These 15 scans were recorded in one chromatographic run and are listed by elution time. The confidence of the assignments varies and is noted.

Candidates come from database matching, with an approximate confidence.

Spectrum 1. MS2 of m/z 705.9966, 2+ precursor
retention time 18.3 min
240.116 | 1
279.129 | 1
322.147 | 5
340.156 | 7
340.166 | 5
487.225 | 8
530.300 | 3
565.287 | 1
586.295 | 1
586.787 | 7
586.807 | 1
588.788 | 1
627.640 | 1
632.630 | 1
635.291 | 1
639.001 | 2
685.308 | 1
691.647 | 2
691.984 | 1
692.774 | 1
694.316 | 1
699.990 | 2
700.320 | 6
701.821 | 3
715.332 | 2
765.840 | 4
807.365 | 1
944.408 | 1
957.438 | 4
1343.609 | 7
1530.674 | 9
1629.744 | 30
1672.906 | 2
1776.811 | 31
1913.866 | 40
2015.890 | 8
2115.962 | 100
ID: no peptide assigned

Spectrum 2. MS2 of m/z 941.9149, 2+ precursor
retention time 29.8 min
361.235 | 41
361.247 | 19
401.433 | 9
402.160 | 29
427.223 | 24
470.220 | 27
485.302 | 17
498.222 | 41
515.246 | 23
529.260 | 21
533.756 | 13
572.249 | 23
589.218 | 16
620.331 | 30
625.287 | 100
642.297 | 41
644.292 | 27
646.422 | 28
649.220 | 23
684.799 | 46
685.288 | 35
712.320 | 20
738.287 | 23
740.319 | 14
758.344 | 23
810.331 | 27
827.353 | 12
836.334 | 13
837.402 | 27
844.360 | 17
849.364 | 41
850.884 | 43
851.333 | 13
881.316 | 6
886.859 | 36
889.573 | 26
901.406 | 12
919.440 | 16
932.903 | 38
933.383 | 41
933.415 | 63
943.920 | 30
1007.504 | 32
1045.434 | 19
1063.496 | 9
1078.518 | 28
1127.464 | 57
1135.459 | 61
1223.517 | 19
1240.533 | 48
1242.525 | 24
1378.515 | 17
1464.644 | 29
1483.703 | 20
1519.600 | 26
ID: NATDLQNSGM(ox)SEEELTK
Confidence: fairly confident, 85%
Elemental formula: C74H123N21O34S
From protein: Peroxisomal biogenesis factor 19 (PEX19, Q3SZD1)
Protein positions: 139-155
Residues whose order the peaks leave open: N1-A2, T3-D4, N7-G9, M10-S11, L15-K17
Fragment annotation: 361.247 [y3], 402.160 [b4], 498.222 [b5-NH3], 515.246 [b5], 625.287 [b6-H2O], 684.799 [y12^2], 740.319 [b7-NH3], 827.353 [b8-NH3], 849.364 [y15^2], 901.406 [b9], 932.903 [precursor-H2O^2], 933.415 [precursor-NH3^2], 1135.459 [b11], 1223.517 [y11-NH3], 1240.533 [y11], 1464.644 [y13-NH3]

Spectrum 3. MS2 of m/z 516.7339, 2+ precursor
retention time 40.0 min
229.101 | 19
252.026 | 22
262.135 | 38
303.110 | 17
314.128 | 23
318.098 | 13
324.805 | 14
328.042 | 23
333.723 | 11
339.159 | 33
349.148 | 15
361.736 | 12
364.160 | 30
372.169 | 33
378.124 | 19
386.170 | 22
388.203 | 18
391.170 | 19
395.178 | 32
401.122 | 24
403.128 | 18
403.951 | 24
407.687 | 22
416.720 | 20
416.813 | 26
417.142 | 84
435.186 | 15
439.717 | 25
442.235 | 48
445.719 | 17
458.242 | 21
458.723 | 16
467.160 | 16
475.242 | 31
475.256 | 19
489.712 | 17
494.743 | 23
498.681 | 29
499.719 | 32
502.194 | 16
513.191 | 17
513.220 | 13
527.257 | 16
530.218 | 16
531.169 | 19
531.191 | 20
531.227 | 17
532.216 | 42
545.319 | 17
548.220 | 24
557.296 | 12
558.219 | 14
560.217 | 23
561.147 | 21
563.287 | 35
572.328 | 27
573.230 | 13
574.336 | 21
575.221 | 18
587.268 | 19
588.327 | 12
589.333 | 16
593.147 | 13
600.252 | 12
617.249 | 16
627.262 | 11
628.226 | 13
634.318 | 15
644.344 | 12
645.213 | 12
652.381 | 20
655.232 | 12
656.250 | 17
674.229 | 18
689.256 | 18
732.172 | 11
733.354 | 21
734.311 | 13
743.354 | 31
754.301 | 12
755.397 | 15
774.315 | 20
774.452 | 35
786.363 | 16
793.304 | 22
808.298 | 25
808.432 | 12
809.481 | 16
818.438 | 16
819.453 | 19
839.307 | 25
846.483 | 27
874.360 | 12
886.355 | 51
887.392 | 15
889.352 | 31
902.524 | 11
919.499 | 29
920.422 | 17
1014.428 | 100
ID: no confident match

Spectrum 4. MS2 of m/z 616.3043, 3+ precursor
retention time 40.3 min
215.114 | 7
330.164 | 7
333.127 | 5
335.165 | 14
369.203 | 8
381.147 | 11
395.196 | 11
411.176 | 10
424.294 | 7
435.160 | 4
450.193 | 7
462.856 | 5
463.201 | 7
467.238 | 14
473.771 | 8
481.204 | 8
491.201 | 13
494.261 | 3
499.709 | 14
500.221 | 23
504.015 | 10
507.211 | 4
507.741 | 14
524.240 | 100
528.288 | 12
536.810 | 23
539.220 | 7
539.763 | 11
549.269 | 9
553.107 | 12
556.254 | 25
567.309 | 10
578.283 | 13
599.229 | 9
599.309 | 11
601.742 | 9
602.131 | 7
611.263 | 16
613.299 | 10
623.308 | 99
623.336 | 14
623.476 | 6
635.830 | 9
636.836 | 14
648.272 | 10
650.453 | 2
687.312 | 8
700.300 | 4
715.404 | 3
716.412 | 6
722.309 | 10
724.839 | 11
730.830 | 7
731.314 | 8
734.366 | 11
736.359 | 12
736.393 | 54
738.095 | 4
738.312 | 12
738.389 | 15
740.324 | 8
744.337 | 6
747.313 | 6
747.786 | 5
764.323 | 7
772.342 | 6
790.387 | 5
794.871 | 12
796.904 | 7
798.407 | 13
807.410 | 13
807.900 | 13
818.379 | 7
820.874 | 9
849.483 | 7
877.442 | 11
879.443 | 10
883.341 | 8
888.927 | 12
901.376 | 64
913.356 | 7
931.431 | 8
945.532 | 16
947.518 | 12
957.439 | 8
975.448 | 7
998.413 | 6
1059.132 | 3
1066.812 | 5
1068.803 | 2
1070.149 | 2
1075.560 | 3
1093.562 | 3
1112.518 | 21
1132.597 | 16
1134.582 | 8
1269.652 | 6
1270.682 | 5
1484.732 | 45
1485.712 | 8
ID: AYQSQHGEPLLVEYGR
Confidence: confident, 99%
Elemental formula: C82H123N23O26
From protein: Galactose-1-phosphate uridylyltransferase (GALT, A0AAF6DM13)
Protein positions: 206-221
Residues whose order the peaks leave open: A1-Q3, Y14-R16
Fragment annotation: 215.114 [y2-NH3], 335.165 [a3], 395.196 [y3], 450.193 [b4], 473.771 [y8^2], 491.201 [b9-NH3^2], 499.709 [b9^2], 507.211 [y4-NH3], 524.240 [y4], 556.254 [b10^2], 623.308 [y5], 734.366 [y13-NH3^2], 736.393 [y6], 744.337 [a7], 772.342 [b7], 798.407 [y14-NH3^2], 849.483 [y7], 879.443 [y15-H2O^2], 901.376 [b8], 998.413 [b9], 1075.560 [y9], 1132.597 [y10], 1269.652 [y11], 1484.732 [y13]

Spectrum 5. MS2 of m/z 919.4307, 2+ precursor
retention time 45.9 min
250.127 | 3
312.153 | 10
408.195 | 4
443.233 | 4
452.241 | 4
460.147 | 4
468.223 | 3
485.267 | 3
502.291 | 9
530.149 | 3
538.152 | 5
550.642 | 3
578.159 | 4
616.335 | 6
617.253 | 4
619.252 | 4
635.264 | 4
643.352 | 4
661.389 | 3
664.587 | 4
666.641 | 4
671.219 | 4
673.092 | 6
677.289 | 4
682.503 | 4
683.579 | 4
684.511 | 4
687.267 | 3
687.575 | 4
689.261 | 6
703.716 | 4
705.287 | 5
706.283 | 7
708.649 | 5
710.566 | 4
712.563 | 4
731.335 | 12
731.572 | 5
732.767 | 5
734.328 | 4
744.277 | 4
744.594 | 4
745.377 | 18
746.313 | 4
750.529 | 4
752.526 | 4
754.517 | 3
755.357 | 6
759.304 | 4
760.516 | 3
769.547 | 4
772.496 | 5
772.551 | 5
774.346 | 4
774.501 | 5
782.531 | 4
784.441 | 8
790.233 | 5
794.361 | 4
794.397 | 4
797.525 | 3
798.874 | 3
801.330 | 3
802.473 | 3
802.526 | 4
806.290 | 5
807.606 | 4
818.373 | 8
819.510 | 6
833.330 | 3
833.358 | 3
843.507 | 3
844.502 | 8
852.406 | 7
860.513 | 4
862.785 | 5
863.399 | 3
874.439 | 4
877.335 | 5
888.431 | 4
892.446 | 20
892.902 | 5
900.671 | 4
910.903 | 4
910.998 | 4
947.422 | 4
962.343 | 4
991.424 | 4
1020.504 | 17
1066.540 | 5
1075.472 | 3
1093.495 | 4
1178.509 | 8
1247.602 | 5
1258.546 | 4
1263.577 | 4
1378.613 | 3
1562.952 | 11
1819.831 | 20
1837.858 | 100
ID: ISENM(ox)NLQFENQLNK
Confidence: fairly confident, 90%
Elemental formula: C77H124N22O28S
From protein: Cell division cycle and apoptosis regulator protein 1 (CCAR1, Q17R04)
Protein positions: 1098-1112
Residues whose order the peaks leave open: I1-N6, Q12-K15
Fragment annotation: 312.153 [b3-H2O], 485.267 [y4-NH3], 502.291 [y4], 616.335 [y5], 677.289 [a6], 687.267 [b6-H2O], 705.287 [b6], 745.377 [y6], 801.330 [b7-NH3], 818.373 [b7], 874.439 [y7-H2O], 892.446 [y7], 1020.504 [y8], 1075.472 [b9-H2O], 1093.495 [b9], 1837.858 [precursor]

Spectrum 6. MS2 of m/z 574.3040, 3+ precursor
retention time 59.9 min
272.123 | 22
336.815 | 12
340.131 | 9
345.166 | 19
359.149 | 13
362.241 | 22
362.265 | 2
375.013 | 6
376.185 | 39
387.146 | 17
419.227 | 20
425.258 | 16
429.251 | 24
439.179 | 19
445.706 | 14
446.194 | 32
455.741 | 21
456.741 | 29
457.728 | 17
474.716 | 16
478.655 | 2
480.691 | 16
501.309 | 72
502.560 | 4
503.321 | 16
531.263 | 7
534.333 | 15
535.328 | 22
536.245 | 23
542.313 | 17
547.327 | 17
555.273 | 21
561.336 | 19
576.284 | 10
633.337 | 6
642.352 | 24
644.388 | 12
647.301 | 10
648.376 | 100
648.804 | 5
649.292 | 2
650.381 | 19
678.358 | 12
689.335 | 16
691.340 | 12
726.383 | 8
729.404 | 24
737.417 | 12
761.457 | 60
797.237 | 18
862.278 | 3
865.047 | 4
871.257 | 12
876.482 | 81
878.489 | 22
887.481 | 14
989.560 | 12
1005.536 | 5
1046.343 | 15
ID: no confident match

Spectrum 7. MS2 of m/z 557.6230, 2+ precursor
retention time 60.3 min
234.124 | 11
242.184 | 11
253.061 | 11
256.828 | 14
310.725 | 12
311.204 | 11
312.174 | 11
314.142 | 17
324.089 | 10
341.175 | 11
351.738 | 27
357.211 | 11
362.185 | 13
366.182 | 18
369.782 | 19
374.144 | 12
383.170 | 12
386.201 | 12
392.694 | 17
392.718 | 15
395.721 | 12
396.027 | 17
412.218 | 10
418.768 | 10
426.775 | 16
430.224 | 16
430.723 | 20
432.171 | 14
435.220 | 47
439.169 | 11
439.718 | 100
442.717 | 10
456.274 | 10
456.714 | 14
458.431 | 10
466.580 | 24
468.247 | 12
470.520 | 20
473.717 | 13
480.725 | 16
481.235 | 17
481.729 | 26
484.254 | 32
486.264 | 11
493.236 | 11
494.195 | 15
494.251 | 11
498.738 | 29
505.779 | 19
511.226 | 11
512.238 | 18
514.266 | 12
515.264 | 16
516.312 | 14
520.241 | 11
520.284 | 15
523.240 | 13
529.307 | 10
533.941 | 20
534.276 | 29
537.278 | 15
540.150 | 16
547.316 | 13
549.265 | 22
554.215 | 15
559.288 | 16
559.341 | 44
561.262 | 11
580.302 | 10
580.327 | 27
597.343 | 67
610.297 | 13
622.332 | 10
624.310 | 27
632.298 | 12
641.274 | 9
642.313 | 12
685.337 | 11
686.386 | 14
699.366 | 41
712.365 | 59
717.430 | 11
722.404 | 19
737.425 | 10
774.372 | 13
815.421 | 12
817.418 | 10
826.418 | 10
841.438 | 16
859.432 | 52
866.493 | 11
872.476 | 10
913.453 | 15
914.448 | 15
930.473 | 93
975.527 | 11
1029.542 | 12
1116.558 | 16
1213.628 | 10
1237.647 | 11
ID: none found

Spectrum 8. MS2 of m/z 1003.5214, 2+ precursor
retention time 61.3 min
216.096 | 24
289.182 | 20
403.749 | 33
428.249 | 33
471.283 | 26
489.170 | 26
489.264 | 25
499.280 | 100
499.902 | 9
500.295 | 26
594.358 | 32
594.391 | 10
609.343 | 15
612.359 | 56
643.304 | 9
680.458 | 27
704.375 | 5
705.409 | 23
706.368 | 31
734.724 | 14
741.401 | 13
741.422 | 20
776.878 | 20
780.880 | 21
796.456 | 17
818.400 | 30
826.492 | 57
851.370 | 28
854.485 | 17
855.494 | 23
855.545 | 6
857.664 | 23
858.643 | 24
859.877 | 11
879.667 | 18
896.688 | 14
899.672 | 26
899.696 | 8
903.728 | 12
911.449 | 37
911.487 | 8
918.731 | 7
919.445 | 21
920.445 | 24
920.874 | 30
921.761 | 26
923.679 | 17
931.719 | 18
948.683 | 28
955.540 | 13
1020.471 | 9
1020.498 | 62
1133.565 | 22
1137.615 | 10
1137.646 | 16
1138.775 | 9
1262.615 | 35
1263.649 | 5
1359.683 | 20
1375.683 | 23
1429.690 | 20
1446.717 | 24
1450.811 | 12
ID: none found

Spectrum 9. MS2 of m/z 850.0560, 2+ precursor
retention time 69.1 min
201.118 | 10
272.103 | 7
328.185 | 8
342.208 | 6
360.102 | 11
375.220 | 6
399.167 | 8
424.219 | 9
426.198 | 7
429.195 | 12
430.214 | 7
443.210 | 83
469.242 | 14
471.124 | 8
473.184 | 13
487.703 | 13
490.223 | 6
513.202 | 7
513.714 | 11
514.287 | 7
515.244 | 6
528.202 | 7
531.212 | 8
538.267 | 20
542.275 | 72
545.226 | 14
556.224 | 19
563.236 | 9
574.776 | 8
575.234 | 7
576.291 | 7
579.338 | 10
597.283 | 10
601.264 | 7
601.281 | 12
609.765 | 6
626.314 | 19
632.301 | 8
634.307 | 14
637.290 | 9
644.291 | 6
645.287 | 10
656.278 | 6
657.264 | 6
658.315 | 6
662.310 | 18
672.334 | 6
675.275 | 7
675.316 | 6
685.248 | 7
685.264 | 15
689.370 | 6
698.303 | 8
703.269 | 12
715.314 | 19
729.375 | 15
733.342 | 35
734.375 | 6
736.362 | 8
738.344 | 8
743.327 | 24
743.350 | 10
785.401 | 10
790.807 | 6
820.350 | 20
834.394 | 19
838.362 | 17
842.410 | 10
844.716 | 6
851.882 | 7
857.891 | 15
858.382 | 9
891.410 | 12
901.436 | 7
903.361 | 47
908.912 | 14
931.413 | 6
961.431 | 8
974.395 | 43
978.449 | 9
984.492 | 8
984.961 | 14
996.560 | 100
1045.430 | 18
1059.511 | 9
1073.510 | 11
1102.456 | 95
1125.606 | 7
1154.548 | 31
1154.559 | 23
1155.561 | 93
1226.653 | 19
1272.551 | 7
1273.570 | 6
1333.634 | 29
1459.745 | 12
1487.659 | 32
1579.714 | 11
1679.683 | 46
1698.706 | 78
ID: none found

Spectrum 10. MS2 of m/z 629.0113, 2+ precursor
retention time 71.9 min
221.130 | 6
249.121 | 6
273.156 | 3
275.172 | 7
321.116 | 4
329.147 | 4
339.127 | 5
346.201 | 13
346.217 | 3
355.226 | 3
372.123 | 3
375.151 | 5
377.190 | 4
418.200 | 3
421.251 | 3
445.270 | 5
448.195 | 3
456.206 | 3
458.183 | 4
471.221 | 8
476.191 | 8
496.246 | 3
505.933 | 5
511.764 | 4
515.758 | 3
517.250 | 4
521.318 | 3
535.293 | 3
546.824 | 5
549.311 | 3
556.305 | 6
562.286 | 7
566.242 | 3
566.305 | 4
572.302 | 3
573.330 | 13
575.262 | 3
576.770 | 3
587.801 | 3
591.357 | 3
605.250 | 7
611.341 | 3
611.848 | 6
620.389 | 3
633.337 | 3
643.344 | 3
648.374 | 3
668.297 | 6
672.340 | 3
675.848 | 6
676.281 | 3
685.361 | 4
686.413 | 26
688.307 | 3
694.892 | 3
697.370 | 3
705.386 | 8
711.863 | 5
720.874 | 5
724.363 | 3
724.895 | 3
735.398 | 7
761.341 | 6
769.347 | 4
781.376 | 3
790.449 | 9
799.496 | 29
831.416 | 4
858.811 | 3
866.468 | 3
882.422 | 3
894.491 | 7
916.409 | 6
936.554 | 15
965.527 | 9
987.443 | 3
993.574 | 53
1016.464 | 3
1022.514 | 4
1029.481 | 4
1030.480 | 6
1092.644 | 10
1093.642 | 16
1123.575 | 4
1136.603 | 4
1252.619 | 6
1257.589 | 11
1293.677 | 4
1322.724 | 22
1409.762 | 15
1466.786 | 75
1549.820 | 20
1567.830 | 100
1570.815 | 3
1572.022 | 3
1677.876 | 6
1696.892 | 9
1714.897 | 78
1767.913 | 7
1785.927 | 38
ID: none found

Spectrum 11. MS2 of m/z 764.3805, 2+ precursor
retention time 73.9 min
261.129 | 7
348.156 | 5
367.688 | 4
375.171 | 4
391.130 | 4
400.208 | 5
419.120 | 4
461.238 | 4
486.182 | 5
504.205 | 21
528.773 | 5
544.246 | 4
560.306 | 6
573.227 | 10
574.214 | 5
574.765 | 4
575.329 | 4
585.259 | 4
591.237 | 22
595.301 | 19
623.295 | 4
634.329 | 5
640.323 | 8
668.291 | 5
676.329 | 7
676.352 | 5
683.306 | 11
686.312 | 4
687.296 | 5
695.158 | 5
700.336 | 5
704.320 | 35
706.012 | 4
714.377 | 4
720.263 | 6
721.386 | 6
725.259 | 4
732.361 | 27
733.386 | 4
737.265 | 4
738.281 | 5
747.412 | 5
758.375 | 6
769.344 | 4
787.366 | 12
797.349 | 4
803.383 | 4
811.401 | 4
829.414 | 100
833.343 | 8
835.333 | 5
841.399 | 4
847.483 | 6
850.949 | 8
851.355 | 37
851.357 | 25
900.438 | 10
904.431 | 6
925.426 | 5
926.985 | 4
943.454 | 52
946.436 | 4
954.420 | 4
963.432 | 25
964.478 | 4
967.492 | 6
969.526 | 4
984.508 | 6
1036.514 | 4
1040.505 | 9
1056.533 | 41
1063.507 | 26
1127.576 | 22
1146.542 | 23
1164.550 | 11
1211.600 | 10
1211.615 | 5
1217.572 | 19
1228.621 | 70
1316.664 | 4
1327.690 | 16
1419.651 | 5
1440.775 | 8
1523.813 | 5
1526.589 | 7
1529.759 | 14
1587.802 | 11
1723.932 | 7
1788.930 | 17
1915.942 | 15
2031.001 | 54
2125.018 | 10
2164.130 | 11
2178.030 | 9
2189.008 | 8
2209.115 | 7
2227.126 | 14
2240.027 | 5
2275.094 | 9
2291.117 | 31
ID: none found

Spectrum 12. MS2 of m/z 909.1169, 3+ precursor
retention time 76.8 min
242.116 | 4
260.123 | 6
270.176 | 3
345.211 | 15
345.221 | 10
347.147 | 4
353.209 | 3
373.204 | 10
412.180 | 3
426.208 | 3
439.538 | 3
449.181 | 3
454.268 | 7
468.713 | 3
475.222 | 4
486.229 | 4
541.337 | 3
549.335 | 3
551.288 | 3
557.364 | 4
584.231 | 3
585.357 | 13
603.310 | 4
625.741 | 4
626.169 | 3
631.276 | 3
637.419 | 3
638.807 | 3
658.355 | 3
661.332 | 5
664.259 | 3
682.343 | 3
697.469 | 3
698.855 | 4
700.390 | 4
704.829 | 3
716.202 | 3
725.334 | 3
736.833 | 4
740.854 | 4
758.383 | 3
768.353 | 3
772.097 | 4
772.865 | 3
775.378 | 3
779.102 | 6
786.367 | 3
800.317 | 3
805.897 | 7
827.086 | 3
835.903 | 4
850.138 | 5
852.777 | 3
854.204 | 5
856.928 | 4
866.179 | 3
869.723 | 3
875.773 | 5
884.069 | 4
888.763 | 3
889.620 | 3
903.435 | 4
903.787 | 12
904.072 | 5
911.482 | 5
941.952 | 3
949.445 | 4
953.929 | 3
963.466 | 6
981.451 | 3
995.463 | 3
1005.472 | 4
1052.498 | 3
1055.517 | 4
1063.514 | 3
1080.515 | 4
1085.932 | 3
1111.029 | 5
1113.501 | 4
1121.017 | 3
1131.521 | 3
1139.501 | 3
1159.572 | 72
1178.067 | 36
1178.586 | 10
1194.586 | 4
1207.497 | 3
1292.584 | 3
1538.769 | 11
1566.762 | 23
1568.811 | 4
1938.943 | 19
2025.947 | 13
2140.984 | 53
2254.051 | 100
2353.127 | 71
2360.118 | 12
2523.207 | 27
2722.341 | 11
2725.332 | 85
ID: none found

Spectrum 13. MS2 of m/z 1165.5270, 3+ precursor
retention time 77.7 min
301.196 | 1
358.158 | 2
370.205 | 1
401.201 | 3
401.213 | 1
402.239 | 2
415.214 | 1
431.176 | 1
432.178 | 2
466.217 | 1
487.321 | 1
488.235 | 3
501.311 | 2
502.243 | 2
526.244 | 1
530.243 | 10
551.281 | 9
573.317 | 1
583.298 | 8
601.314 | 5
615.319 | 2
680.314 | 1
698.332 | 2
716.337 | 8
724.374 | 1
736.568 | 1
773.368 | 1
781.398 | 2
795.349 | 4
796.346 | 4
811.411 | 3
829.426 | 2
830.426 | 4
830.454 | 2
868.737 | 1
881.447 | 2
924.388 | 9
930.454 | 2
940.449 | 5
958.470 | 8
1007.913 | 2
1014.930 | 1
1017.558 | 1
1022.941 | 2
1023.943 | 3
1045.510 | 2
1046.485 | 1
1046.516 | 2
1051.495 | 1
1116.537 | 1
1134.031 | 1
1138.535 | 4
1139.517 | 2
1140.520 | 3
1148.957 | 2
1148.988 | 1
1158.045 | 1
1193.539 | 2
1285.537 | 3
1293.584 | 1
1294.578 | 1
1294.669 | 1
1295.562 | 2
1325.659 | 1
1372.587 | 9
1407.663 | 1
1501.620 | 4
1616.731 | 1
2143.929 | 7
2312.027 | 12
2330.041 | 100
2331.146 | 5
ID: unidentified
Part of the spectrum fits: SVVDSLDIESM(ox)TIEDEYSGPK (2+, m/z 1165.53): 401.201 [b4], 488.235 [b5], 551.281 [y5], 795.349 [y7], 829.426 [b8], 924.388 [y8], 958.470 [b9], 1045.510 [b10], 1293.584 [b12], 1372.587 [y12]

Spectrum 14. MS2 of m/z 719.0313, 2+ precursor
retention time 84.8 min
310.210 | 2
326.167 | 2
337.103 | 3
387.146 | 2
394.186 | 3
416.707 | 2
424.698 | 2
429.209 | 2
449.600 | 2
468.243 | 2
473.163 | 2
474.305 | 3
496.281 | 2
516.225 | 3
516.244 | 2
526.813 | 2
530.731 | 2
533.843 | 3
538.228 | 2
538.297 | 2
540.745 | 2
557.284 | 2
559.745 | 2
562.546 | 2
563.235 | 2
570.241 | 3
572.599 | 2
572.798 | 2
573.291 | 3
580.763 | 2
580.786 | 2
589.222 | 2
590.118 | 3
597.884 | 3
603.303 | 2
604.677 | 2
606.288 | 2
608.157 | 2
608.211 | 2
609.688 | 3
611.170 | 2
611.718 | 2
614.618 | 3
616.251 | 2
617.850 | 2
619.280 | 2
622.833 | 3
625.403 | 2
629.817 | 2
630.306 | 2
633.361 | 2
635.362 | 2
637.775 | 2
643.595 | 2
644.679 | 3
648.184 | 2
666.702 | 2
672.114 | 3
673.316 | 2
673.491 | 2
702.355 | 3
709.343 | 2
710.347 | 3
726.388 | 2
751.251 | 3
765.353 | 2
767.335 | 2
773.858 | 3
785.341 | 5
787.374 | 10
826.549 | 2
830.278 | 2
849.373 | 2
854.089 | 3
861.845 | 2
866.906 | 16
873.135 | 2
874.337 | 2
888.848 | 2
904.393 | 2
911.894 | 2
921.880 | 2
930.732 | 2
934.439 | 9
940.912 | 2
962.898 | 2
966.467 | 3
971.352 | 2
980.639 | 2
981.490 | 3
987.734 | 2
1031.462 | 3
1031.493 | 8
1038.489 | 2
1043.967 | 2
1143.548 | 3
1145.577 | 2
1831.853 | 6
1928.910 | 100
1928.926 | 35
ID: no confident match

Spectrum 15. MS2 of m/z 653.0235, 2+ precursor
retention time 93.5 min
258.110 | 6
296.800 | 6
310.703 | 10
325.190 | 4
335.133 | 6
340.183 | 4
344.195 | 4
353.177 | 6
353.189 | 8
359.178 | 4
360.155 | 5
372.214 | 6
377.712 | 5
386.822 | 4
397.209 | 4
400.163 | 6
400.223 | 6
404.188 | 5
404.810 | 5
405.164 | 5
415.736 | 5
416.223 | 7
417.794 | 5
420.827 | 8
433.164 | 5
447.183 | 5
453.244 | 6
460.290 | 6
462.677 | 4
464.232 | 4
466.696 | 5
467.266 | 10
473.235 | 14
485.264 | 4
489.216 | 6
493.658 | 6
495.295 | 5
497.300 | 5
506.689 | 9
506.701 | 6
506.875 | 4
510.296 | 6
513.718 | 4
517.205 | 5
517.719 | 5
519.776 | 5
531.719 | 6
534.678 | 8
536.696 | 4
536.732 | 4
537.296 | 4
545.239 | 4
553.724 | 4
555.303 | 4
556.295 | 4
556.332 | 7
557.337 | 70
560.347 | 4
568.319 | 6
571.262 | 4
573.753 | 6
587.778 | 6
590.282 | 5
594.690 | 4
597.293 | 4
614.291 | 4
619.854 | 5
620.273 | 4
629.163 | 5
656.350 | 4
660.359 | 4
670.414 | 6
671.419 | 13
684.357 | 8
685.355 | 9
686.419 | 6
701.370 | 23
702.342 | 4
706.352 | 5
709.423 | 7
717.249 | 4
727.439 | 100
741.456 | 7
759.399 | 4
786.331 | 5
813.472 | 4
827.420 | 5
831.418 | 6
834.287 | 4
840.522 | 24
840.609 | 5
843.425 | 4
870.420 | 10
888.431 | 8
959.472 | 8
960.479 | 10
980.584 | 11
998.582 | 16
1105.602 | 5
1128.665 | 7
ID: none found

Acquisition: Sample: Bos taurus. The study follows proteome changes across preimplantation development of bovine embryos produced in vivo in superovulated, inseminated donor cows. Pools of embryos at successive stages (8-12 cell, morula, compact morula, blastocyst in these runs) were compared by label-free spectral counting, with pairwise comparisons between consecutive stages. The sample: strain: Holstein (donor dams); material: pooled embryos; setting: developed in vivo; time: blastocyst. The protein sample was treated with trypsin for digestion. What were the spectra measured on? timsTOF Pro.